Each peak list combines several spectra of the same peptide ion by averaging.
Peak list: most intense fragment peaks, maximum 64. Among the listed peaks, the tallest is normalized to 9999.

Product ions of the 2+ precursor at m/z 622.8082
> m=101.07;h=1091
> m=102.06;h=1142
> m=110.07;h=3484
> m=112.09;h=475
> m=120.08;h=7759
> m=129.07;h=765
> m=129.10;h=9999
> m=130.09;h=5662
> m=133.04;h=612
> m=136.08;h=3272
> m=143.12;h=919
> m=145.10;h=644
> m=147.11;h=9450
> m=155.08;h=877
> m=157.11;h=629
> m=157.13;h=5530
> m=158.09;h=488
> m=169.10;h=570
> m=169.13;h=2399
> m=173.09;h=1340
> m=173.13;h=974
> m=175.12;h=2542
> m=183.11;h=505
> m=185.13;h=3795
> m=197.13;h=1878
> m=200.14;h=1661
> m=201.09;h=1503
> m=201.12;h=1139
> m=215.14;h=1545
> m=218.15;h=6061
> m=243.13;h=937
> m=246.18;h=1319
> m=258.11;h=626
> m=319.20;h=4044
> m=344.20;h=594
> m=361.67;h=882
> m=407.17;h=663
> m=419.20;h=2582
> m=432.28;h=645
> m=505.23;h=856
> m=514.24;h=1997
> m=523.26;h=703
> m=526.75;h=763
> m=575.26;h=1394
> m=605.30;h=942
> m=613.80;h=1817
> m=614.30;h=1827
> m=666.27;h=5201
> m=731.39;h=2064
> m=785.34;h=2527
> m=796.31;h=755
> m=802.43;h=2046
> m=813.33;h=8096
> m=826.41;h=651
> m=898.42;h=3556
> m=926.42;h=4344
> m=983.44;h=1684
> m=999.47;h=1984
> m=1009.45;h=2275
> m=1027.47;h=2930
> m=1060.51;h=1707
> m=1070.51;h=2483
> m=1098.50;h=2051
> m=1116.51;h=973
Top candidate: RFDSC(cam)FLTAK, near certain
Calculated monoisotopic mass: 1243.6019 Da
Backbone bonds with an ion: 6 of 9
Organism: Escherichia coli
Order taken from the database: R1-D3, S4-C5
Marked peaks: 147.11: y(1), 218.15: y(2), 319.20: y(3), 432.28: y(4), 826.41: y(7), 419.20: b(3), 666.27: b(5), 813.33: b(6), 407.17: b(6)++, 926.42: b(7), 1027.47: b(8), 514.24: b(8)++, 1098.50: b(9), 129.10: y(1)-H2O, 130.09: y(1)-NH3, 200.14: y(2)-H2O, 201.12: y(2)-NH3, 1070.51: y(9)-H2O, 796.31: b(6)-NH3, 1009.45: b(8)-H2O, 505.23: b(8)-H2O++, 785.34: a(6), 898.42: a(7), 999.47: a(8), 613.80: prec-H2O++, 614.30: prec-NH3++, 145.10: internal-TA-CO, 155.08: internal-TA-H2O, 173.09: internal-TA, 197.13: internal-LT-H2O, 215.14: internal-LT, 112.09: Imm-R-NH3, 120.08: Imm-F, 133.04: Imm-C(cam)

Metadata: Taxonomy: Escherichia coli. Precursors were fragmented using HCD.